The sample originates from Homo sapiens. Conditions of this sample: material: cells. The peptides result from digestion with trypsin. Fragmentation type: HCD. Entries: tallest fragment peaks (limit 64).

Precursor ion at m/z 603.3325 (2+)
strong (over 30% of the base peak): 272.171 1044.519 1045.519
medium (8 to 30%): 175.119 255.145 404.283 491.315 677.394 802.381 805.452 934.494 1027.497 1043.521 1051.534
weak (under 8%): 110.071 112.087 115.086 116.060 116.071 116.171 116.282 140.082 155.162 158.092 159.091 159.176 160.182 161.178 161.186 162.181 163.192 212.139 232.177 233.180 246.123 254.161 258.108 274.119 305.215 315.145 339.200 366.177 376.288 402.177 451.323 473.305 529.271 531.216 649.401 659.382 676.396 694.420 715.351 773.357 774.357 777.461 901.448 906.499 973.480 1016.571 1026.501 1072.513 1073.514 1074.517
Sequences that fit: {"[TMTpro]-VSWQEPR": "99%"}
Modifications: a TMTpro tag on the N-terminus | Chemical formula: C48[13C]7H85N13[15N]2O15 | Precursor error: -1.7 ppm | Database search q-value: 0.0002
Peak annotations: 112.087 [imm(R-NH3)]; 158.092 [y1-NH3]; 159.091 [imm(W)]; 175.119 [y1]; 254.161 [y2-H2O]; 255.145 [y2-NH3]; 272.171 [y2]; 305.215 [tag ion]; 376.288 [a1]; 402.177 [SWQ internal]; 404.283 [b1]; 473.305 [b2-H2O]; 491.315 [b2]; 529.271 [y4]; 531.216 [SWQE internal]; 649.401 [a3]; 659.382 [b3-H2O]; 677.394 [b3]; 715.351 [y5]; 777.461 [a4]; 802.381 [y6]; 805.452 [b4]; 906.499 [a5]; 934.494 [b5]